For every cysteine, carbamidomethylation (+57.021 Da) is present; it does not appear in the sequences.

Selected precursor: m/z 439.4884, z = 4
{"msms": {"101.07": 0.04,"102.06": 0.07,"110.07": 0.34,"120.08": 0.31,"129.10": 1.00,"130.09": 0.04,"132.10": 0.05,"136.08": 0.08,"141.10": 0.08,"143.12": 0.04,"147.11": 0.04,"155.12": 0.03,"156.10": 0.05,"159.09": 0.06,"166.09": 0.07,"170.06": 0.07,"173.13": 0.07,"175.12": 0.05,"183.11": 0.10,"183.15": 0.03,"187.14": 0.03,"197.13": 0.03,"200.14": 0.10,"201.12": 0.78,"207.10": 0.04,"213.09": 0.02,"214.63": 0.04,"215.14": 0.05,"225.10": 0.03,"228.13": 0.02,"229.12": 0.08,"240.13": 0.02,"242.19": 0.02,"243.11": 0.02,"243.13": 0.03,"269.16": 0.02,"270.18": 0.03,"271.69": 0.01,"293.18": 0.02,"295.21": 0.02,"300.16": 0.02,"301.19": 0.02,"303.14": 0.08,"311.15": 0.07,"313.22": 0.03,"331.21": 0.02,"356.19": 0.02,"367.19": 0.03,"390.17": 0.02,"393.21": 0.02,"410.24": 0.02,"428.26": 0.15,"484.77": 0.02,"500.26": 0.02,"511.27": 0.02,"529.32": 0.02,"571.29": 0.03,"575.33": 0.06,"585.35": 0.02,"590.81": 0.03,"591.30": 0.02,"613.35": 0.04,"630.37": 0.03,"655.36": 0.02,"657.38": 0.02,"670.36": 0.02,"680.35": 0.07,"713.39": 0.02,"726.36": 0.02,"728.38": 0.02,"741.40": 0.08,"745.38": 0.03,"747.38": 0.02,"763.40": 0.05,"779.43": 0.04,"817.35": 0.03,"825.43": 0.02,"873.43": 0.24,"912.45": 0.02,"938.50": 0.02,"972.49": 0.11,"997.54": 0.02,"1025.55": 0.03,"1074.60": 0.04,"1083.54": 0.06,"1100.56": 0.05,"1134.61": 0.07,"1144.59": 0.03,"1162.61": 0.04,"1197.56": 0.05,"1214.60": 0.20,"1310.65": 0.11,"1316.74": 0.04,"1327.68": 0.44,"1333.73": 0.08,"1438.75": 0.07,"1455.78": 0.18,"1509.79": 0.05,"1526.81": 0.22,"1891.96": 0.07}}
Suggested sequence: DLAKLNQVARQQSHF (0.99)
Chemical formula: C76H123N25O23
Explained intensity: 48%
Bonds covered: 9 of 14
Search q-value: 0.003
Protein match: Poly(rC)-binding protein 1 (Pcbp1, P60335)
Protein's organism: Mus musculus
Measured neutral mass: 1753.924 Da
Interpreted peaks: 166.09: y1; 303.14: y2; 390.17: y3; 873.43: y7; 1100.56: y9; 1214.60: y10; 1327.68: y11; 1455.78: y12; 1526.81: y13; 229.12: b2; 300.16: b3; 1197.56: y10-NH3; 1310.65: y11-NH3; 1438.75: y12-NH3; 1509.79: y13-NH3; 410.24: b4-H2O; 201.12: a2; 200.14: int AK; 225.10: int SH; 228.13: int LN; 242.19: int KL; 243.11: int NQ; 313.22: int LAK; 356.19: int LNQ; 500.26: int RQQS; 110.07: imm. H; 120.08: imm. F

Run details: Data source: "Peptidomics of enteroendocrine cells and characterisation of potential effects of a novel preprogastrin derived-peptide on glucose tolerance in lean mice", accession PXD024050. Sample from Mus musculus. A protease was not used on the sample before the peptides were measured. Instrument for these spectra: Q Exactive.